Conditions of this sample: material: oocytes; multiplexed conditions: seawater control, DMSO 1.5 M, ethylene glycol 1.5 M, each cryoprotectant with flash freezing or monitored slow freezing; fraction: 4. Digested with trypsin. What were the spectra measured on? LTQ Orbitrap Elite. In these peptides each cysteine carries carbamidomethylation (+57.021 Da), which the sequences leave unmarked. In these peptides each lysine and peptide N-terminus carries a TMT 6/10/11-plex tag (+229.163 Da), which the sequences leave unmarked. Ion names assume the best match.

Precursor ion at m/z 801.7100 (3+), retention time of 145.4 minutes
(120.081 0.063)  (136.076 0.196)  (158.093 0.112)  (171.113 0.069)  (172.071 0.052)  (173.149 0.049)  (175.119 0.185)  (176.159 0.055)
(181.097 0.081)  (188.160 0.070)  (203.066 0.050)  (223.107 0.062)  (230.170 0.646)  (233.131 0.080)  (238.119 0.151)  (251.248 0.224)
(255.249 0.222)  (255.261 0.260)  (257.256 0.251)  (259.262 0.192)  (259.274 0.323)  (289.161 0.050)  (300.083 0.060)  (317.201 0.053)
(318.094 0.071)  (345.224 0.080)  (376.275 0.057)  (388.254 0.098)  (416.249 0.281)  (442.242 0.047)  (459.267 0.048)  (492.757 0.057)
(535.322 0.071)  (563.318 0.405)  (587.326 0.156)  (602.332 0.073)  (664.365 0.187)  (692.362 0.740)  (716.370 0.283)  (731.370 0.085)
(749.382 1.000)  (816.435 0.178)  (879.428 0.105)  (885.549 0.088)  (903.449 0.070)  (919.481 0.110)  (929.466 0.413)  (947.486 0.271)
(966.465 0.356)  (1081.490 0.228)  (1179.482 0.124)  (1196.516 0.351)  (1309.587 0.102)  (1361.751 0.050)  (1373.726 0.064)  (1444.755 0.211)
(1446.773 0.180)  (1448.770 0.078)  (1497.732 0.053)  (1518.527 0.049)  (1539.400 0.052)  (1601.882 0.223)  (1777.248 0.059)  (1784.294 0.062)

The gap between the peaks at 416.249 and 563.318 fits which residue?
The distance between the peaks is 147.069, which fits the residue mass of phenylalanine (F), 147.068.

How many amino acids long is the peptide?
18 residues.

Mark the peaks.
{"y(1)": 175.119, "y(3)": 345.224, "y(4)": 459.267, "y(5)": 587.326, "y(6)": 716.370, "y(7)": 879.428, "y(8)": 966.465, "y(9)": 1081.490, "y(10)": 1196.516, "b(1)": 416.249, "b(2)": 563.318, "b(3)": 692.362, "b(4)": 749.382, "b(6)": 947.486, "y(1)-NH3": 158.093, "y(4)-NH3": 442.242, "y(10)-NH3": 1179.482, "b(4)-H2O": 731.370, "b(6)-H2O": 929.466, "a(1)": 388.254, "a(2)": 535.322, "a(3)": 664.365, "a(6)": 919.481, "internal-GI": 171.113, "internal-NG": 172.071, "internal-DS": 203.066, "internal-DDS-H2O": 300.083, "internal-DDS": 318.094, "immonium F": 120.081, "immonium Y": 136.076, "whole tag": 230.170}

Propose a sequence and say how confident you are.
{"WFEGPTM(+15.99)IDDSYEQNGIR": "99%"}

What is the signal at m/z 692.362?
Assignment for m/z 692.362: b(3), i.e. the first 3 residues (WFE), charge 1+.